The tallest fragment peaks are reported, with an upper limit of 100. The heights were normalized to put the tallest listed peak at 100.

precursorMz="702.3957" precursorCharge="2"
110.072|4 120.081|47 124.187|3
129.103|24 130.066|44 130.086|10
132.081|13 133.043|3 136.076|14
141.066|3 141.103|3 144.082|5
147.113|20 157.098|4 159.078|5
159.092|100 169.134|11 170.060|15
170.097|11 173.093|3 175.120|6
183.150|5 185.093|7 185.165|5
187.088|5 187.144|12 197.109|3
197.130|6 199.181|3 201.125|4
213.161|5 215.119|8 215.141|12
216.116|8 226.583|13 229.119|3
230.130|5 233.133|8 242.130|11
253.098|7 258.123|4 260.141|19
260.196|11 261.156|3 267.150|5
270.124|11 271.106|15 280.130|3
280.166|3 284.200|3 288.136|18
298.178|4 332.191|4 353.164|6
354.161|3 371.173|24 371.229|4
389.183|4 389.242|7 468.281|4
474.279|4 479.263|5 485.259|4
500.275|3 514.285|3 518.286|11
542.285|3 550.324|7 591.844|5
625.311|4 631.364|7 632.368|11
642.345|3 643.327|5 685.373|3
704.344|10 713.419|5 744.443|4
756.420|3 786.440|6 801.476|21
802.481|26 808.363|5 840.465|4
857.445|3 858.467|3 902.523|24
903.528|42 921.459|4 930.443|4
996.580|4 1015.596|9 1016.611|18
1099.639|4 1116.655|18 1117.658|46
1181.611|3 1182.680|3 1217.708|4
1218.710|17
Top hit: WTTLTGLLEQ(deam)LK - 0.99
Formula: C65H106N14O20
Calculated mass: 1402.7708 Da
Error: +4.3 ppm
Bonds covered: 11 of 11
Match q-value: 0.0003
Precursor neutral mass: 1402.777 Da
Peak annotations:
y1	147.11
y2	260.20
y3	389.24
y4	518.29
y5	631.36
y6	744.44
y7	801.48
y8	902.52
y9	1015.60
y10	1116.66
y11	1217.71
b2	288.14
b3	389.18
y1-18	129.10
y1-17	130.09
y3-18	371.23
y4-18	500.28
y10-17	1099.64
y10-17^2+	550.32
b2-18	270.12
b3-18	371.17
a2	260.14
GLL internal	284.20
LLEQ(deam) internal	485.26
imm W	159.09

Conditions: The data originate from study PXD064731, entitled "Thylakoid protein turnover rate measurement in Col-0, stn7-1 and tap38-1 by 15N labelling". Material from Arabidopsis thaliana was analysed. Conditions of this sample: strain: Col-0; genotype: wild type; treatment: 15N metabolic labelling. Proteins were digested with trypsin. MS/MS on Orbitrap Exploris 240, fragmentation by HCD.